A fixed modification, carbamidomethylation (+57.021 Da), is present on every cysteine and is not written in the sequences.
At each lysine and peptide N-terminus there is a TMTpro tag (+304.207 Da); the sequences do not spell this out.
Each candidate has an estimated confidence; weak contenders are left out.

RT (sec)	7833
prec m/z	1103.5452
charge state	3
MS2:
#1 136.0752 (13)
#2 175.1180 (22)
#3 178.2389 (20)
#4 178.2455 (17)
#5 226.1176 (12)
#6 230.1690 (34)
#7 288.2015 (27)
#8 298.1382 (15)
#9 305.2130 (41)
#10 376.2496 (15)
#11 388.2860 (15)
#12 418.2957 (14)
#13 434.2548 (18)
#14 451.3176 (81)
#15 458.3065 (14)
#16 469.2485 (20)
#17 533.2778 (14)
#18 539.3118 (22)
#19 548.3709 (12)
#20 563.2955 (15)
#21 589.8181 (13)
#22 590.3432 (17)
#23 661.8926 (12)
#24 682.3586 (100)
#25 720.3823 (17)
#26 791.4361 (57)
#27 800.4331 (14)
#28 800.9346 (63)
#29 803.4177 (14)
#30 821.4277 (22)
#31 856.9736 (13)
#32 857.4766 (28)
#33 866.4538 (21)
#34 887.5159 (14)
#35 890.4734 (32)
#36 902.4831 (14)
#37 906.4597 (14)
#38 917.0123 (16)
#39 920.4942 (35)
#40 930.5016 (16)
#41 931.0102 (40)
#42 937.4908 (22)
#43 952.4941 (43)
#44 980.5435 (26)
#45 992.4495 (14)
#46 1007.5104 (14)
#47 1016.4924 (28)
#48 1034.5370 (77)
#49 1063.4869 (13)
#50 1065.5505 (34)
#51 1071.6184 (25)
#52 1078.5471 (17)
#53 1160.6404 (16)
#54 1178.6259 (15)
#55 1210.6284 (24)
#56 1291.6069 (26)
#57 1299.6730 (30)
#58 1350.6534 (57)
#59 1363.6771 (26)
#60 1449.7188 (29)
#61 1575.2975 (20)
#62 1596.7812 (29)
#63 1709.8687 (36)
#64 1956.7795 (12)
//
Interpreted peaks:
1034.5370  b(7)
952.4941  y(8)-CH4SO
305.2130  intact tag
920.4942  b(6)
1299.6730  y(11)-CH4SO
1016.4924  y(8)
1363.6771  y(11)
175.1180  y(1)
821.4277  b(5)
720.3823  b(4)
376.2496  b(1)
902.4831  b(6)-H2O
803.4177  b(5)-H2O
226.1176  y(3)²⁺
Rank 1: ATENTVNPCPDDTLISFLPLAHM[Oxidation]FER (highly likely)
PTMs: oxidation on M23 | Calculated monoisotopic mass: 3307.6178 Da | Explained intensity: 24% | Bonds covered: 9 of 25 | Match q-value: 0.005 | Protein: Long-chain-fatty-acid--CoA ligase 1 (ACSL1, P33121) | Protein positions: 303-328 | Neutral mass: 3307.614 Da | Order not fixed by the main ion series: T2-N4, P8-I15, S16-L18, P19-M23, F24-E25

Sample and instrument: Sampled organism(s): Homo sapiens. Sample details: strain: GSC456; material: glioblastoma stem cells; health: glioblastoma; fraction: 04. The protease used was trypsin. Note that the data were acquired on Orbitrap Fusion Lumos with HCD fragmentation.